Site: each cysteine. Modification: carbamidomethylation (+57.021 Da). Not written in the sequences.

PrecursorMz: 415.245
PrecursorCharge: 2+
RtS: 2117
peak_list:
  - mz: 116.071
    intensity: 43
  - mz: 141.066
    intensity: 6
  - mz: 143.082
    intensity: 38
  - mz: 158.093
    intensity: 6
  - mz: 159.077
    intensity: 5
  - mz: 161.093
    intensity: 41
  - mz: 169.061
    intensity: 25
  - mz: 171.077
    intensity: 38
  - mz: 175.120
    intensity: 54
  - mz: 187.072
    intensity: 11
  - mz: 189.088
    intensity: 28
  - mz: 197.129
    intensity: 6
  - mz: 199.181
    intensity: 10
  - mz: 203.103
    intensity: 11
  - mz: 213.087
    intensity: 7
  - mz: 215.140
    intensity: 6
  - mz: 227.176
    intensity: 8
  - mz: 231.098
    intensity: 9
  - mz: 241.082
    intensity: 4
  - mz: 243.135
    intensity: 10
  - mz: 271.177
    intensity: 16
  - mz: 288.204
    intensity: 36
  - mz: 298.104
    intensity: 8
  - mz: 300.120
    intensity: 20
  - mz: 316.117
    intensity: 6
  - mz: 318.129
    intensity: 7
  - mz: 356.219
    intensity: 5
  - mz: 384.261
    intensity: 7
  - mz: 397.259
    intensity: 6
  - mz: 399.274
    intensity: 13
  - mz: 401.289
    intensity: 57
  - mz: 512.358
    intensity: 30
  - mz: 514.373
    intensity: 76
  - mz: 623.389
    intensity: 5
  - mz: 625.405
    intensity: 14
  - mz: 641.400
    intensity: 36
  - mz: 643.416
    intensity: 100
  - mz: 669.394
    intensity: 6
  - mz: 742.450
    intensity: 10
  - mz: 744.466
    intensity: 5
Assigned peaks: 158.09 = y1-NH3; 159.08 = a2; 169.06 = b2-H2O; 175.12 = y1; 187.07 = b2; 199.18 = internal LL-CO; 215.14 = internal EL-CO; 227.18 = internal LL; 243.14 = internal EL; 271.18 = y2-NH3; 288.20 = y2; 298.10 = b3-H2O; 316.12 = b3; 356.22 = internal ELL; 384.26 = y3-NH3; 401.29 = y3; 514.37 = y4; 625.41 = y5-H2O; 643.42 = y5
Interpretation: EGELLIR - 99%
Explained intensity: 56% | Species: Homo sapiens | Precursor neutral mass: 828.475 Da | Termini: one end was not made by the enzyme | Order taken from the database: E1-G2

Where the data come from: The specimen is from Homo sapiens. Protease for the digest: trypsin. The mass spectrometer used was Q Exactive, with HCD as the fragmentation method.